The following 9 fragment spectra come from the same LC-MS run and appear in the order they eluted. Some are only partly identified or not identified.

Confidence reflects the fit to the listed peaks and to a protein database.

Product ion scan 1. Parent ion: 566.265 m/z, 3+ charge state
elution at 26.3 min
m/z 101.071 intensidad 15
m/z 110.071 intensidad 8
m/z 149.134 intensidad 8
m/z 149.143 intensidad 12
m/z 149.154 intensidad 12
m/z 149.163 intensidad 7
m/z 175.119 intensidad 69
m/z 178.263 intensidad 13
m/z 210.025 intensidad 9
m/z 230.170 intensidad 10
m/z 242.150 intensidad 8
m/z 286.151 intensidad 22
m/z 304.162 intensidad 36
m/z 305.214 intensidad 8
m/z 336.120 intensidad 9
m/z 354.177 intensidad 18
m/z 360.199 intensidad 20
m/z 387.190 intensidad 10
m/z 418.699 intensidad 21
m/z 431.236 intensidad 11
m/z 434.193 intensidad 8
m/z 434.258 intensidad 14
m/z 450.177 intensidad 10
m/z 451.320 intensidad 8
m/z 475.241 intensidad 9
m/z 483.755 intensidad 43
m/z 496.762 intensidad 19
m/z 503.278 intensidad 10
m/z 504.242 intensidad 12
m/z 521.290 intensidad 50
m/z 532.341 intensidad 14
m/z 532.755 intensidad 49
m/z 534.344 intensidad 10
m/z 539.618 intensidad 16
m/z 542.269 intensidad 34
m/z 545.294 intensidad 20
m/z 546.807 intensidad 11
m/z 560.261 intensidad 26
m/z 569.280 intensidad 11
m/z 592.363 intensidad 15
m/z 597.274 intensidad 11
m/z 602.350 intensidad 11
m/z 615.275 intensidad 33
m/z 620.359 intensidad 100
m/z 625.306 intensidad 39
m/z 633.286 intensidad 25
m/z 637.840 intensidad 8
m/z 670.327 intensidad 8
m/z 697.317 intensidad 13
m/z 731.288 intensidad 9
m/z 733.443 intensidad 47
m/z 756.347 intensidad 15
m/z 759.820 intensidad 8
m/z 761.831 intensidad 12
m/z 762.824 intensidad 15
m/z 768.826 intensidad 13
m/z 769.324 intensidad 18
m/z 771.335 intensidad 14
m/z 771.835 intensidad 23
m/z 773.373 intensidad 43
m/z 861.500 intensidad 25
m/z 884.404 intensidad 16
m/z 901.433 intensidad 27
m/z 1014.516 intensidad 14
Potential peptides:
* [TMTpro]-VQHELDEAEER with a calcium ion in place of two protons (+37.947 Da) (unlocalised) (90%)
Peak labels:
175.119 → y1
304.162 → y2
504.242 → y4
633.286 → y5
532.341 → b2
418.699 → b4^2+
475.241 → b5^2+
532.755 → b6^2+
597.274 → b7^2+
697.317 → b9^2+
761.831 → b10^2+
286.151 → y2-H2O
615.275 → y5-H2O
731.288 → y6-NH3
560.261 → prec-H2O^3+
101.071 → Q immonium
110.071 → H immonium
305.214 → whole tag

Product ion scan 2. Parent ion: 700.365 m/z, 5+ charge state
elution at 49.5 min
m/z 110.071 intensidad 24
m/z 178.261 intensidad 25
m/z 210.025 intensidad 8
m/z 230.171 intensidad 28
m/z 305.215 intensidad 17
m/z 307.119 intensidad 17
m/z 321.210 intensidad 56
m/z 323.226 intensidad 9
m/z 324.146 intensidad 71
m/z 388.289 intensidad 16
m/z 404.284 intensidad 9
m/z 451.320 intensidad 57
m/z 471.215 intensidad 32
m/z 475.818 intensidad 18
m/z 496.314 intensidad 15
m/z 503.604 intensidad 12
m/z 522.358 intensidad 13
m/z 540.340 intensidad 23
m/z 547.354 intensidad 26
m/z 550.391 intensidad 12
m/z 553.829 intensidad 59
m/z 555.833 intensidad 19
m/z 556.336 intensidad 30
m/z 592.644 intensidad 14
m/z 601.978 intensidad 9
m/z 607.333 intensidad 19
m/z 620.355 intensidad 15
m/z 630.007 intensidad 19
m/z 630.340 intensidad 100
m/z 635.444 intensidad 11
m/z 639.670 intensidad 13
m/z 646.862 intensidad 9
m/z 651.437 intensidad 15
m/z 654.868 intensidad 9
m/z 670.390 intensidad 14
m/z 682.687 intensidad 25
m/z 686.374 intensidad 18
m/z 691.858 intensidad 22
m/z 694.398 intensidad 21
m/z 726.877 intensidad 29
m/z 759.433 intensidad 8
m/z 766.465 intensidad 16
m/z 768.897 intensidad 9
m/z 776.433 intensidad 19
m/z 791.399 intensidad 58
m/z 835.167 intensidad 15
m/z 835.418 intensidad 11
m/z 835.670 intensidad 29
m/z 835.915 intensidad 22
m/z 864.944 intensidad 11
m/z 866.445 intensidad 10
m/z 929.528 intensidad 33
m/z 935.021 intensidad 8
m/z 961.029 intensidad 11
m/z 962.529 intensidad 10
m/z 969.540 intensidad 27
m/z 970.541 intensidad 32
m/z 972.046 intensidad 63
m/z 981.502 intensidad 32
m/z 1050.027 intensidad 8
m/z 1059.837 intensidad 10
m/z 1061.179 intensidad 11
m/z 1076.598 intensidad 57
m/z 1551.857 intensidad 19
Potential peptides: unassigned

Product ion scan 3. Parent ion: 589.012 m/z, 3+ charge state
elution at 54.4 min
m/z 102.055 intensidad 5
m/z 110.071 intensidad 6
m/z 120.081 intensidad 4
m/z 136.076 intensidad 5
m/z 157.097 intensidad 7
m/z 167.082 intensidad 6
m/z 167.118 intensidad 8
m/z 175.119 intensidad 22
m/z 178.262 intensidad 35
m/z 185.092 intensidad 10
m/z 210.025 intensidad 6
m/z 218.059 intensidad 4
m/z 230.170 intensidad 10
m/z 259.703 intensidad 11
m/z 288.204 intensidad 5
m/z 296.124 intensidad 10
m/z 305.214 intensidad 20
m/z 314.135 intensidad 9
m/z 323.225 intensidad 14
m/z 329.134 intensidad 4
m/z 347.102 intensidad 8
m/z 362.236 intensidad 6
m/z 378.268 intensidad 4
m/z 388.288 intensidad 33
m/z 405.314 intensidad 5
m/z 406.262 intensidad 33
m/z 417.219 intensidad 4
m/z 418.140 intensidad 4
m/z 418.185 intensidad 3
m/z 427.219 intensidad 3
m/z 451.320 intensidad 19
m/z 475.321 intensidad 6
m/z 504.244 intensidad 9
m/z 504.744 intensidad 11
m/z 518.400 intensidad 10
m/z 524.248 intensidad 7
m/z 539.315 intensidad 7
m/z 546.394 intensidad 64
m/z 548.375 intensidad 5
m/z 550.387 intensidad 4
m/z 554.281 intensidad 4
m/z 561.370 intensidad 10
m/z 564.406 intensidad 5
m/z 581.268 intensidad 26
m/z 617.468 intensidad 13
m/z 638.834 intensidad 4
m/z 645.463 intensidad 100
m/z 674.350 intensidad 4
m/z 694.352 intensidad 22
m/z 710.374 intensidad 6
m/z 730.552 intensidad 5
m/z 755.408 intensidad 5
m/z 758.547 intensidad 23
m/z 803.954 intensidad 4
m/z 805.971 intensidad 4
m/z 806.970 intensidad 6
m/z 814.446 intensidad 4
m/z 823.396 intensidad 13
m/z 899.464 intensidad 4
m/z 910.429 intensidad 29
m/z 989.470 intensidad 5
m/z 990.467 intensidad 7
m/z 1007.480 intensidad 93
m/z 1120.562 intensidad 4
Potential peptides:
* K[TMTpro]LVIPSELGYGER (98%)
Theoretical neutral mass: 1764.0106 Da
Peak labels:
175.119 → y1
524.248 → y4
581.268 → y5
694.352 → y6
823.396 → y7
910.429 → y8
1007.480 → y9
504.244 → y9^2+
1120.562 → y10
546.394 → b2
645.463 → b3
758.547 → b4
989.470 → y9-H2O
405.314 → a1
518.400 → a2
617.468 → a3
730.552 → a4
157.097 → int. PS-CO
167.082 → int. PS-H2O
185.092 → int. PS
296.124 → int. PSE-H2O
314.135 → int. PSE
427.219 → int. IPSE
102.055 → E immonium
136.076 → Y immonium
305.214 → whole tag
504.744 → y9^2+ M+1

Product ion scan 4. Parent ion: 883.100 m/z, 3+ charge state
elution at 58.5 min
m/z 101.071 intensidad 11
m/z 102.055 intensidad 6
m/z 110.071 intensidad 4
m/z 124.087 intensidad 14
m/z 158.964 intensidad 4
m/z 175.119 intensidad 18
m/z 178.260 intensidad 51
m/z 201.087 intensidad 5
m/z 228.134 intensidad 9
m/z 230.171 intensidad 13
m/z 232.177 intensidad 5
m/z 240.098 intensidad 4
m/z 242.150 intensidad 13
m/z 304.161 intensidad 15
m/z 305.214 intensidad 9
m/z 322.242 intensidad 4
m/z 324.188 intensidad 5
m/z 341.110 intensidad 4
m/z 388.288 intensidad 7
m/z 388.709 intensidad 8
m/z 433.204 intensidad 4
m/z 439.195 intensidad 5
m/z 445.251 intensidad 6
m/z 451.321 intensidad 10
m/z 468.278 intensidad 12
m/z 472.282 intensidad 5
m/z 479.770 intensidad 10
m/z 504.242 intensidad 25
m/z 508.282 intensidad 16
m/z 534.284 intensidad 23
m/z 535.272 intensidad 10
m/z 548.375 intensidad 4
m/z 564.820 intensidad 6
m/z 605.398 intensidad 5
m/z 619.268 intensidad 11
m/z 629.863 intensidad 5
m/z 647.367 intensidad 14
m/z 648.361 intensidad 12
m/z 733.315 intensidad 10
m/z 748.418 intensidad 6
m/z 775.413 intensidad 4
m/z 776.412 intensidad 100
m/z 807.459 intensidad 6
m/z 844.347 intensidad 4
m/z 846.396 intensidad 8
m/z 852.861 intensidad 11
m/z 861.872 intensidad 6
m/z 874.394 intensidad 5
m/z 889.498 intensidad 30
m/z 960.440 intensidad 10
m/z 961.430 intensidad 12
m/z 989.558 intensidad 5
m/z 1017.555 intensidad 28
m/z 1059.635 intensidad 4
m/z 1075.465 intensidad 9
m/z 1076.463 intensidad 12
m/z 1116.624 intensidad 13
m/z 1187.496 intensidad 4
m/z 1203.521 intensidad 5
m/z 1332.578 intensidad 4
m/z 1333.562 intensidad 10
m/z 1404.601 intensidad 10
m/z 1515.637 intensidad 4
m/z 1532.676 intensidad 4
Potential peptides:
* [TMTpro]-NDLQ[Deamidated]LQVQAEQDNLNDAEER (95%)
Theoretical neutral mass: 2646.2694 Da
Peak labels:
175.119 → y1
304.161 → y2
433.204 → y3
504.242 → y4
619.268 → y5
733.315 → y6
846.396 → y7
960.440 → y8
1075.465 → y9
1203.521 → y10
1332.578 → y11
534.284 → b2
647.367 → b3
776.412 → b4
889.498 → b5
1017.555 → b6
1116.624 → b7
748.418 → a4
989.558 → a6
201.087 → int. AE
228.134 → int. QV
242.150 → int. LQ
101.071 → Q immonium
102.055 → E immonium
305.214 → whole tag

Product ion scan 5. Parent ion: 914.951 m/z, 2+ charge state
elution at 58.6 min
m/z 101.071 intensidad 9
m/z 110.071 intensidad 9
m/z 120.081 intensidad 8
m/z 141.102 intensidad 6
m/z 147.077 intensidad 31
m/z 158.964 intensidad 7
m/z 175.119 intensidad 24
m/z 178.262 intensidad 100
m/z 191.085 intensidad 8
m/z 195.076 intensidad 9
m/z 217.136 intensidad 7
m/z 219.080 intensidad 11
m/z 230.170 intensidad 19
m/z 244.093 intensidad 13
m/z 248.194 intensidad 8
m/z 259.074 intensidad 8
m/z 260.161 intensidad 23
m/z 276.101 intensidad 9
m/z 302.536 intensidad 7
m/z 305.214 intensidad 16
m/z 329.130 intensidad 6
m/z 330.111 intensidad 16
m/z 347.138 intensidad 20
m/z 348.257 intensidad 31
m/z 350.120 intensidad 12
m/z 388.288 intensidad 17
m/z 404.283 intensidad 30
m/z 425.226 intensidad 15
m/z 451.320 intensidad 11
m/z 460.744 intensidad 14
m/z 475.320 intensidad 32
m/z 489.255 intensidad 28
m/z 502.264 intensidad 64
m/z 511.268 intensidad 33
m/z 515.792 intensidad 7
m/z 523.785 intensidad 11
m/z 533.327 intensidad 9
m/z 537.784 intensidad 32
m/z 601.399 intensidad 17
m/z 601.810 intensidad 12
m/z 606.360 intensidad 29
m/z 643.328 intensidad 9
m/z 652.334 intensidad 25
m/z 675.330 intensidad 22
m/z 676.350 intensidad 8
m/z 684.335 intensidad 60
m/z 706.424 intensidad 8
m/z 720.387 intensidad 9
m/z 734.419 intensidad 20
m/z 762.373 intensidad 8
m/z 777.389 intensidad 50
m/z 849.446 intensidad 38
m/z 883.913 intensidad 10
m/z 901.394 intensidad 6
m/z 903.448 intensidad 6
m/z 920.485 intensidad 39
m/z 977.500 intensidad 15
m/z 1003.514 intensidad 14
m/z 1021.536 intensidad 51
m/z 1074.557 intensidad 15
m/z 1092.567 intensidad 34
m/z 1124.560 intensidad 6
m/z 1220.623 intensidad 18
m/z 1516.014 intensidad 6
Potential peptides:
* [TMTpro]-VAMQDATAQM[Oxidation]AMLQ (90%)
* [TMTpro]-VAMQDATAQMAM[Oxidation]LQ (5%)
The doubt is over which residue is modified.
Theoretical neutral mass: 1827.8854 Da
Peptide ends: one end was not made by the enzyme
Peak labels (best match):
147.077 → y1
260.161 → y2
404.283 → b1
475.320 → b2
606.360 → b3
734.419 → b4
849.446 → b5
920.485 → b6
1021.536 → b7
1092.567 → b8
1220.623 → b9
903.448 → b6-NH3
1003.514 → b7-H2O
1074.557 → b8-H2O
706.424 → a4
347.138 → int. AQM[Oxidation]
350.120 → int. M[Oxidation]AM
101.071 → Q immonium
305.214 → whole tag

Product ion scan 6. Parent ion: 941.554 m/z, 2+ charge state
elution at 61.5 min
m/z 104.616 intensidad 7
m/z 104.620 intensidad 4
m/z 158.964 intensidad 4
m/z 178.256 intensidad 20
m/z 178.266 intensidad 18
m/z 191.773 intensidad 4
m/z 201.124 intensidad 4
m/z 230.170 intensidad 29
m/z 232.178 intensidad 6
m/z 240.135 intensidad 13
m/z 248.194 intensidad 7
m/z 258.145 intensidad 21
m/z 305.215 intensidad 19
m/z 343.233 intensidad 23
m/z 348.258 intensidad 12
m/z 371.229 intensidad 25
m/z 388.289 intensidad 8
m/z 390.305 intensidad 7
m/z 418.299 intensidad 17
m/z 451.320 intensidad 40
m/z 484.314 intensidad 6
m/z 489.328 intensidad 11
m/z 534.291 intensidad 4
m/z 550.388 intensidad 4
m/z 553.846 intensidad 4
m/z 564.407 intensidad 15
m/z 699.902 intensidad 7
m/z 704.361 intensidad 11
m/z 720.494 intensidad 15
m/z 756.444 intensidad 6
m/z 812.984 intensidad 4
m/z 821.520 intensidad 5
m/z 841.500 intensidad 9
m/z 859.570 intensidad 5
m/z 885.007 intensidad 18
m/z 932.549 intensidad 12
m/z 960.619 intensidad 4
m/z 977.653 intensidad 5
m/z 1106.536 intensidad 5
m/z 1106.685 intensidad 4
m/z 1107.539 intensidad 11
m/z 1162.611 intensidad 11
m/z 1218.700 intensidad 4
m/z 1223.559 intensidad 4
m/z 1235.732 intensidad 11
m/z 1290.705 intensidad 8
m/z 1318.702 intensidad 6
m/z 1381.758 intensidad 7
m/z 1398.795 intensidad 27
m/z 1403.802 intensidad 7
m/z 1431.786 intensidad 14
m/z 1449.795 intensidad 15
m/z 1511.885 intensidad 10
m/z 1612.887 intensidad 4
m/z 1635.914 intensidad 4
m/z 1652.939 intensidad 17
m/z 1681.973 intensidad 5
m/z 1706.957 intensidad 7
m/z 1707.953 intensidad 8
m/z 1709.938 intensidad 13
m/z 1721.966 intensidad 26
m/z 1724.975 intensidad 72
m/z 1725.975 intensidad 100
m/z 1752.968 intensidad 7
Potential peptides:
* ISGLIYEETRGVLK[TMTpro] (99%)
Theoretical neutral mass: 1881.0896 Da
Peak labels:
451.320 → y1
564.407 → y2
720.494 → y4
977.653 → y6
1106.685 → y7
553.846 → y7^2+
1235.732 → y8
1398.795 → y9
699.902 → y9^2+
1511.885 → y10
756.444 → y10^2+
812.984 → y11^2+
1681.973 → y12
841.500 → y12^2+
885.007 → y13^2+
201.124 → b2
258.145 → b3
371.229 → b4
484.314 → b5
1162.611 → b10
1318.702 → b12
1431.786 → b13
859.570 → y5-NH3
960.619 → y6-NH3
1218.700 → y8-NH3
1381.758 → y9-NH3
240.135 → b3-H2O
343.233 → a4
1290.705 → a12
932.549 → prec-H2O^2+
305.215 → whole tag

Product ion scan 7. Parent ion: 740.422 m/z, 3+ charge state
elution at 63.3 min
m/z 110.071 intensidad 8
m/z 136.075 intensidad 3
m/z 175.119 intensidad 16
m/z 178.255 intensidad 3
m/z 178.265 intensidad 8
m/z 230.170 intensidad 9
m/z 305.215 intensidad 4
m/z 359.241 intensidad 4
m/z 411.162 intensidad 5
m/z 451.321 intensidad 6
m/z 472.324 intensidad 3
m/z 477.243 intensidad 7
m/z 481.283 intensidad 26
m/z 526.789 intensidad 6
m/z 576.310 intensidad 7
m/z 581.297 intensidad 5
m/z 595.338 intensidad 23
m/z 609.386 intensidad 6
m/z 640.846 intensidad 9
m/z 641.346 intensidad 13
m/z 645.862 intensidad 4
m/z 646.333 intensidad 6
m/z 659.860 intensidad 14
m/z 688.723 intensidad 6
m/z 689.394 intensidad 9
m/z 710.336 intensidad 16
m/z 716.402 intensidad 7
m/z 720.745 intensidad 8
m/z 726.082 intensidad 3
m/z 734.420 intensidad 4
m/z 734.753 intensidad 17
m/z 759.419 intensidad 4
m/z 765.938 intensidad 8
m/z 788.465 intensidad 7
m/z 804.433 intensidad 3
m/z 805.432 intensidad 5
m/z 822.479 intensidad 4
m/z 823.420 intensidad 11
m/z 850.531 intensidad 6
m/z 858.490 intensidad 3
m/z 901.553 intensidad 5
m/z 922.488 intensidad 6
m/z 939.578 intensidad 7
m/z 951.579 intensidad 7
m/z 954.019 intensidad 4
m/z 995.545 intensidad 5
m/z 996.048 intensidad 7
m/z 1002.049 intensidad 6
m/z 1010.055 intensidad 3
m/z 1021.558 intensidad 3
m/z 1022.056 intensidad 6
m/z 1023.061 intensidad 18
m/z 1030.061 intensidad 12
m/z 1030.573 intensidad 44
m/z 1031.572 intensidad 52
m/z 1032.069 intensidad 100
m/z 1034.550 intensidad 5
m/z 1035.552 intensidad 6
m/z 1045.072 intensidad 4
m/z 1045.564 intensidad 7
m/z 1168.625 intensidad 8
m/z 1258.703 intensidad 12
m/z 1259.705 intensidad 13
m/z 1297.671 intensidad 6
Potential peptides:
* [TMTpro]-K[TMTpro]SDIDEIVLVGGSTR and a sodium ion in place of a proton (+21.982 Da), position not fixed by the fragments (90%)
Peak labels:
175.119 → y1
477.243 → y5
576.310 → y6
689.394 → y7
788.465 → y8
901.553 → y9
640.846 → y12^2+
939.578 → b3
595.338 → b5^2+
659.860 → b6^2+
716.402 → b7^2+
765.938 → b8^2+
822.479 → b9^2+
734.420 → prec-H2O^3+
734.753 → prec-NH3^3+
305.215 → whole tag
641.346 → y12^2+ M+1

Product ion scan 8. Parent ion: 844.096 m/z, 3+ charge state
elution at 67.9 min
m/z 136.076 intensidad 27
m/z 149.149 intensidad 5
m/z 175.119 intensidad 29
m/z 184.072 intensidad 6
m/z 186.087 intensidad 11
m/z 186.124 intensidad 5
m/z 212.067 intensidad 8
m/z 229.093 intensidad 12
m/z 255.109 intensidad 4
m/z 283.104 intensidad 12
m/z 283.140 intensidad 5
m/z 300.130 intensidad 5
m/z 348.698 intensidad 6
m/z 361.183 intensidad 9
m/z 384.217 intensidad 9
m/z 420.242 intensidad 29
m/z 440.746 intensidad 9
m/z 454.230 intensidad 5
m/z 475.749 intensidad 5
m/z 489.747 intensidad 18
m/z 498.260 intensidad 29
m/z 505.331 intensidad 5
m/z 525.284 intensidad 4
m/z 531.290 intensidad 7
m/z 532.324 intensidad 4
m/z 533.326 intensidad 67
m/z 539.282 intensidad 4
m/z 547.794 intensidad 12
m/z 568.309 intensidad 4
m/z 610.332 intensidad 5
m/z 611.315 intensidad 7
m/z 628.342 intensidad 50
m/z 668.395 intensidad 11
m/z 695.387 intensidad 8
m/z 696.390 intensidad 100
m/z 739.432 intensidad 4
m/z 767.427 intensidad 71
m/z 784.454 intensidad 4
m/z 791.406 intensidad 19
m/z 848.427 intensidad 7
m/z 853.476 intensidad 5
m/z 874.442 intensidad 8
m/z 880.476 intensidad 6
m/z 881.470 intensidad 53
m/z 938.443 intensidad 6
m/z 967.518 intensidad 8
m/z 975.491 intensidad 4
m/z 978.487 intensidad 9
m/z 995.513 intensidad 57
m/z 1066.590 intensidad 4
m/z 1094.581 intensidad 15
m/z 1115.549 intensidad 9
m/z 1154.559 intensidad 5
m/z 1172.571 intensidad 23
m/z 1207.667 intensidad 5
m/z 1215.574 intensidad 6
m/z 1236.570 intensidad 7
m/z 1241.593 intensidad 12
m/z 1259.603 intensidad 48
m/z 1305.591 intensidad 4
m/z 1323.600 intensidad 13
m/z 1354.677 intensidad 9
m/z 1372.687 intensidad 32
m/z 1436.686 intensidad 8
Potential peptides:
* [TMTpro]-DLYANNVLSGGTT[Dehydrated]M[Oxidation]YPGIADR (40%)
* [TMTpro]-DLYANNVLSGGT[Dehydrated]TM[Oxidation]YPGIADR (40%)
The doubt is over which residue is modified.
Peak labels (best match):
175.119 → y1
361.183 → y3
531.290 → y5
628.342 → y6
791.406 → y7
938.443 → y8
1236.570 → y12
1323.600 → y13
1436.686 → y14
420.242 → b1
533.326 → b2
696.390 → b3
767.427 → b4
881.470 → b5
995.513 → b6
1094.581 → b7
1207.667 → b8
610.332 → y6-H2O
611.315 → y6-NH3
874.442 → y8-CH4SO
1115.549 → y11-CH4SO
1172.571 → y12-CH4SO
1259.603 → y13-CH4SO
1305.591 → y13-H2O
1372.687 → y14-CH4SO
978.487 → b6-NH3
505.331 → a2
668.395 → a3
739.432 → a4
853.476 → a5
967.518 → a6
1066.590 → a7
186.087 → int. AN
229.093 → int. NN
300.130 → int. ANN
454.230 → int. PGIAD
136.076 → Y immonium

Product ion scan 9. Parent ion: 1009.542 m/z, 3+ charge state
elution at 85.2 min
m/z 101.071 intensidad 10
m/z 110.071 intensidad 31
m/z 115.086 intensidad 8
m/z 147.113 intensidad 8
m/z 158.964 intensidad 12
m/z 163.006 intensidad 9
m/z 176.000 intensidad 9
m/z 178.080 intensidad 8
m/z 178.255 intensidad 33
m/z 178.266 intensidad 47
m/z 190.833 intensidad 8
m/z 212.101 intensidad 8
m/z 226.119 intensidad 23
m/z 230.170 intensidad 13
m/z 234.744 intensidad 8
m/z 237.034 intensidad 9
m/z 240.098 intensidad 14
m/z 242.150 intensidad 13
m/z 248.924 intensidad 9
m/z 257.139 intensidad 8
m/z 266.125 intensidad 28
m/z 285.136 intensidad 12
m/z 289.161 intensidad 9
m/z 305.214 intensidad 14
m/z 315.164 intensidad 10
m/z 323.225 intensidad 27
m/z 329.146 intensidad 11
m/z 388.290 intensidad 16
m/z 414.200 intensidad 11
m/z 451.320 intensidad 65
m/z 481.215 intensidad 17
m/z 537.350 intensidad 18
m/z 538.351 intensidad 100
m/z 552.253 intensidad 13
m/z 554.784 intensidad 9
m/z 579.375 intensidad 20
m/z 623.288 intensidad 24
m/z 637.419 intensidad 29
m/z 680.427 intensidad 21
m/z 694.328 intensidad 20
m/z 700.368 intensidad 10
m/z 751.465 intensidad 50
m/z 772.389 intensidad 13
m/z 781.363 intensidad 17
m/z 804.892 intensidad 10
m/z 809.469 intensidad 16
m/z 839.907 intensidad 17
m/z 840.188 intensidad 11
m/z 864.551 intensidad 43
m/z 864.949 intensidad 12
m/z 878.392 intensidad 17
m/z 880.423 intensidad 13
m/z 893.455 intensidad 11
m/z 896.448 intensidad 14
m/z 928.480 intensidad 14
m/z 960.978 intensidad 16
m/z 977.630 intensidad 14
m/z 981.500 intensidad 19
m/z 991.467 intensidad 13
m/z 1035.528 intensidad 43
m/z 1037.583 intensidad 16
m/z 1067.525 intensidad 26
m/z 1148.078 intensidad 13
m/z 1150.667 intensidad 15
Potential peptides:
* AGHQSAAASNLSGLSLQEAQQILNVSK[TMTpro] (90%)
Theoretical neutral mass: 3025.6117 Da
Peak labels:
451.320 → y1
538.351 → y2
637.419 → y3
751.465 → y4
864.551 → y5
977.630 → y6
266.125 → b3
481.215 → b5
552.253 → b6
623.288 → b7
694.328 → b8
781.363 → b9
991.467 → b11-NH3
101.071 → a2
242.150 → int. LQ
315.164 → int. SNL
329.146 → int. QEA
110.071 → H immonium
305.214 → whole tag

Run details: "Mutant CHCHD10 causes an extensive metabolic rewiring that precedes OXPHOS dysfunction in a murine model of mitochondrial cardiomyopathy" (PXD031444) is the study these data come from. The sample was obtained from Mus musculus. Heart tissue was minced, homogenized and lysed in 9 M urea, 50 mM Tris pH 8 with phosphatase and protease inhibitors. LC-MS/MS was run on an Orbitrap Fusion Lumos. Conditions of this sample: material: heart. Protease: trypsin. MS/MS on Orbitrap Fusion Lumos, fragmentation by HCD.